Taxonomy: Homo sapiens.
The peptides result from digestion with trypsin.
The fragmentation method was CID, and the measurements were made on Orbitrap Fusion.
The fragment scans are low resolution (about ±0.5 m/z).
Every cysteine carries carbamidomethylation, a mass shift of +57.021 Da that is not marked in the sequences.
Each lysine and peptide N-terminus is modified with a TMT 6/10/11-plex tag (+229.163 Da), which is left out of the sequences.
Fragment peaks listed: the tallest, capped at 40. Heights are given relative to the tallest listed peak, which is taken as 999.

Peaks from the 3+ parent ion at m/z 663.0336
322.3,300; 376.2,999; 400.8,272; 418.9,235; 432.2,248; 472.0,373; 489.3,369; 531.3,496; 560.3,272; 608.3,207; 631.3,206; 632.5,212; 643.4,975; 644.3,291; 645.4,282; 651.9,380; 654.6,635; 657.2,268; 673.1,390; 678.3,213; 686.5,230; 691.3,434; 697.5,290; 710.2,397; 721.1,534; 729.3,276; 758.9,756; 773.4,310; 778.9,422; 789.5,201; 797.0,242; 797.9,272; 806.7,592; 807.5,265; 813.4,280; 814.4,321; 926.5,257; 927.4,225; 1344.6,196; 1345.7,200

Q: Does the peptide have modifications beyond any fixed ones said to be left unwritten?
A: No reportable modification.

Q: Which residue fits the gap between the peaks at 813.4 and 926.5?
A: The residue matching the gap of 113.1 is leucine or isoleucine (L/I), residue mass 113.1.

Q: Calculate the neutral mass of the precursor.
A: By the relation M = (m/z − 1.00728) × 3, M is 1986.079 Da.

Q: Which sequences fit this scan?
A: EIPPFICEEPVAK (prob. 0.90)

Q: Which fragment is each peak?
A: [(376.2, "y1"), (643.4, "y4"), (322.3, "y4(2+)"), (531.3, "y7(2+)"), (710.2, "y10(2+)"), (758.9, "y11(2+)"), (472.0, "b2"), (813.4, "b5"), (926.5, "b6"), (608.3, "b8(2+)"), (1344.6, "b9"), (673.1, "b9(2+)"), (721.1, "b10(2+)"), (806.7, "b12(2+)"), (657.2, "precursor-H2O(3+)"), (644.3, "y4+i"), (1345.7, "b9+i")]

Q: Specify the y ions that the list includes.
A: y1, y4, y7, y10 and y11.

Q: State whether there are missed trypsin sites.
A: There are none.